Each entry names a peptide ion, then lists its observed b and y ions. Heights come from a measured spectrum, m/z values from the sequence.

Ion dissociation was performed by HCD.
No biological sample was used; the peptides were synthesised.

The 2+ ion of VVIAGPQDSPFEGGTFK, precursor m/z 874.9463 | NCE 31
147.113 [10] <y1>
199.144 [100] <b2>
294.181 [8] <y2>
312.228 [61] <b3>
383.265 [14] <b4>
395.229 [3] <y3>
440.287 [6] <b5>
452.250 [5] <y4>
509.272 [26] <y5>
638.314 [11] <y6>
655.307 [51] <y12++>
683.817 [18] <y13++>
719.336 [12] <y14++>
775.878 [9] <y15++>
785.383 [4] <y7>
882.436 [61] <y8>
969.468 [46] <y9>
1084.495 [34] <y10>
1309.606 [48] <y12>
1366.627 [64] <y13>
1437.664 [39] <y14>

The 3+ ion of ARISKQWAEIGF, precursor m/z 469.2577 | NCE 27
166.086 [100] <y1>
223.108 [54] <y2>
228.146 [4] <b2>
336.192 [2] <y3>
341.230 [3] <b3>
342.711 [1] <b6++>
428.262 [8] <b4>
435.751 [4] <b7++>
471.269 [10] <b8++>
535.791 [45] <b9++>
556.357 [1] <b5>
592.333 [30] <b10++>
620.844 [31] <b11++>
684.415 [7] <b6>
870.494 [5] <b7>
941.532 [4] <b8>
1070.574 [3] <b9>

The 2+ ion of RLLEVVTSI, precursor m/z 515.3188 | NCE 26
132.102 [23] <y1>
219.134 [69] <y2>
270.192 [1] <b2>
306.197 [3] <b5++>
320.182 [23] <y3>
355.732 [10] <b6++>
383.277 [1] <b3>
406.255 [16] <b7++>
419.250 [3] <y4>
449.771 [1] <b8++>
512.319 [11] <b4>
518.318 [1] <y5>
611.388 [51] <b5>
710.456 [100] <b6>
811.504 [75] <b7>
898.536 [35] <b8>